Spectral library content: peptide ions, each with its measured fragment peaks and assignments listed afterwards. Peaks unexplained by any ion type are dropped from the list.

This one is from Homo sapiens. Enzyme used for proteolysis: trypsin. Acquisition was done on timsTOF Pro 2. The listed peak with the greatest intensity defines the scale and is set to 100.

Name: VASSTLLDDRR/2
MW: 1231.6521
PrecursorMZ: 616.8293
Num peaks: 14
331.214 2 y2
394.228 2 y6 2+
428.233 1 y3-H2O
558.787 1 y10-NH3 2+
567.295 3 y10 2+
657.342 3 y5-NH3
674.348 4 y5
770.416 3 y6-NH3
871.461 2 y7-NH3
1045.520 4 y9-NH3
1062.565 2 y9
1116.560 2 y10-NH3
1133.594 1 y10
1232.657 100 prec
Confidence in the match: 99%

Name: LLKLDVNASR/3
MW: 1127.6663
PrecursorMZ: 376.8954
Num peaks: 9
529.277 8 y5-NH3
546.301 34 y5
643.318 4 y6-H2O
644.303 11 y6-NH3
661.324 100 y6
756.398 4 y7-H2O
774.408 19 y7
902.496 51 y8
1015.590 10 y9
Confidence in the match: 99%